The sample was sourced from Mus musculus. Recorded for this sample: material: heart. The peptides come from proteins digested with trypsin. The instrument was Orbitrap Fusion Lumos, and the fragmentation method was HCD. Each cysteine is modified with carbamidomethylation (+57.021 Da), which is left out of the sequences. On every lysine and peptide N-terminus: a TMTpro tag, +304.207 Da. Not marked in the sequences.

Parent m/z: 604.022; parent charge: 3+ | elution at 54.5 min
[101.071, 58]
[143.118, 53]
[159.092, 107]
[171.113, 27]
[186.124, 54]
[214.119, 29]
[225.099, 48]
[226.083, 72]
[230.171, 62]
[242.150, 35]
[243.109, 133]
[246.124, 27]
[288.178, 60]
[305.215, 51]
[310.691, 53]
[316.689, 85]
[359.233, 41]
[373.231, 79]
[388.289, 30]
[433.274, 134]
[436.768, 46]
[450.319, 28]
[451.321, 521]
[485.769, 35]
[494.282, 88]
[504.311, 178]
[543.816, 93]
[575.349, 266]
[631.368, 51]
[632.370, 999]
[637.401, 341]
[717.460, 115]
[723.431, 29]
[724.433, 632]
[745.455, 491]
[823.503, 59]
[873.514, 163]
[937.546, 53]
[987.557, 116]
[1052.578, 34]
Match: QAAGIQNVSWK (very strong)
Monoisotopic mass: 1809.0394 Da
Backbone bonds with an ion: 10 of 10
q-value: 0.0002
Neutral mass: 1809.044 Da
Assignments:
101.071	immonium Q
143.118	int. GI-CO
159.092	immonium W
171.113	int. GI
186.124	int. NV-CO
214.119	int. NV
242.150	int. IQ
243.109	int. QN
305.215	whole tag
310.691	y2-NH3++
433.274	b1
451.321	y1
504.311	b2
575.349	b3
632.370	b4
637.401	y2
717.460	a5
724.433	y3
745.455	b5
823.503	y4
873.514	b6
937.546	y5
987.557	b7